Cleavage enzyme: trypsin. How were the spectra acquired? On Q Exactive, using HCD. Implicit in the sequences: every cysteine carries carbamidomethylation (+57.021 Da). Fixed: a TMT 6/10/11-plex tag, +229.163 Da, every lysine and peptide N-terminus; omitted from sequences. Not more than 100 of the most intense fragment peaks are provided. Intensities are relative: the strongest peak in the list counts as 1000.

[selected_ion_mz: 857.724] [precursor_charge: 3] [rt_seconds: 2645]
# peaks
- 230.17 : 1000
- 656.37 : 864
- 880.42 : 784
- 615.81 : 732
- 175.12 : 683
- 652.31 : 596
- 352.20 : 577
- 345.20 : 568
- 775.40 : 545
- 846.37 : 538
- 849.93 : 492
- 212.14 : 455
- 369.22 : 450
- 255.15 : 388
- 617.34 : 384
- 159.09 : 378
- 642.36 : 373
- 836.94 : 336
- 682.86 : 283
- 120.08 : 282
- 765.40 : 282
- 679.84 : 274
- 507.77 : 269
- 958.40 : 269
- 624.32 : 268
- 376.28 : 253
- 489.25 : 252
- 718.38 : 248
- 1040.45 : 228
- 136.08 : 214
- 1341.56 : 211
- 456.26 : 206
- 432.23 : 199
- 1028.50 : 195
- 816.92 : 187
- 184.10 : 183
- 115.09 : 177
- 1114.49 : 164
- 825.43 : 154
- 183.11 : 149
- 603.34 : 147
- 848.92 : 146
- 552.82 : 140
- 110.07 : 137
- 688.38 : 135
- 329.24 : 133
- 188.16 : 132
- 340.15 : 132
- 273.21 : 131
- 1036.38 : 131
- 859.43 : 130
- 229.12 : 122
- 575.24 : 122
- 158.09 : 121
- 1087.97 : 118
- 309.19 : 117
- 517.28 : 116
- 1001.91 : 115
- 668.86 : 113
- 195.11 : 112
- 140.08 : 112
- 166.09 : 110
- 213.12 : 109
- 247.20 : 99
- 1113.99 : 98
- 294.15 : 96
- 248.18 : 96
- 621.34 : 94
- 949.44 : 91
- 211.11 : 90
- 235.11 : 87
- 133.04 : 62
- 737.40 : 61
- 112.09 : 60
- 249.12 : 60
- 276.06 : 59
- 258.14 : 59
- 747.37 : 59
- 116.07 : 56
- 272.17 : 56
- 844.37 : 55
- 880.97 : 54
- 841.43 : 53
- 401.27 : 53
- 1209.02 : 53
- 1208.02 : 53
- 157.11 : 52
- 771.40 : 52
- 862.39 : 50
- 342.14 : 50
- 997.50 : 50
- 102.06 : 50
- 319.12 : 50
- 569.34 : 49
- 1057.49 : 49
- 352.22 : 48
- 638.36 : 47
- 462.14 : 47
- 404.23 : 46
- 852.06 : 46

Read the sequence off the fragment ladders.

Neutral mass 2570.150 Da (precursor m/z 857.724, 3+).

y series from the C-terminal end, starting value H2O + H+ (19.018):
y1 175.12: +156.10 = R
y2 272.17: +97.05 = P
y3 369.22: +97.05 = P
y4 456.26: +87.04 = S
y5 569.34: +113.08 = L/I
y6 656.37: +87.03 = S
y7 771.40: +115.03 = D
Last y -> MH+ (whole peptide): 1799.76 = a stretch that the mass alone does not identify

With a proton (1.007) as the starting point, the b ladder from the N-terminus reads:
b1 345.20: +344.19 = D with the terminal +229.16
b2 432.23: +87.03 = S
b3 489.25: +57.02 = G
b4 652.31: +163.06 = Y
b5 765.40: +113.09 = L/I
b6 880.42: +115.02 = D
b7 1040.45: +160.03 = C(+57.02)
b9 1341.56: +301.11 = possibly D + W

Across the two ladders, b 1341.56 to the complement of y 771.40: 459.20 = a stretch that the mass alone does not identify

Reading, N- to C-terminus: DSGYLDC[301.11 Da][459.20 Da]DSLSPPR (unresolved stretches are given as masses). Mass does not tell L from I, so L stands for either.

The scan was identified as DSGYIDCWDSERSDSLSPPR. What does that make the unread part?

WD accounts for the 301.11 gap (calc. 301.106).
SERS accounts for the 459.20 gap (calc. 459.208).
Calculated mass 2570.155 Da; observed 2570.150 Da.

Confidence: very strong, 99%
Annotated peaks: cleaved tag = 230.17, y6 = 656.37, b6 = 880.42, y11++ = 615.81, y1 = 175.12, b4 = 652.31, y3-NH3 = 352.20, b1 = 345.20, y14++ = 846.37, y3 = 369.22, y2-NH3 = 255.15, imm. W = 159.09, b5 = 765.40, y9++ = 507.77, b14++ = 958.40, a4 = 624.32, b3 = 489.25, b7 = 1040.45, imm. Y = 136.08, b9 = 1341.56, y4 = 456.26, b2 = 432.23, y19++ M+1 = 1114.49, int. ID = 229.12, y1-NH3 = 158.09, b15++ = 1001.91, int. PP = 195.11, y19++ = 1113.99, imm. C(cam) = 133.04, a5 = 737.40, imm. R-NH3 = 112.09, int. DC = 276.06, y2 = 272.17, y1-H2O = 157.11, y7 = 771.40, y9-NH3 = 997.50, imm. E = 102.06, y5 = 569.34, y6-H2O = 638.36, int. DCW = 462.14, a2 = 404.23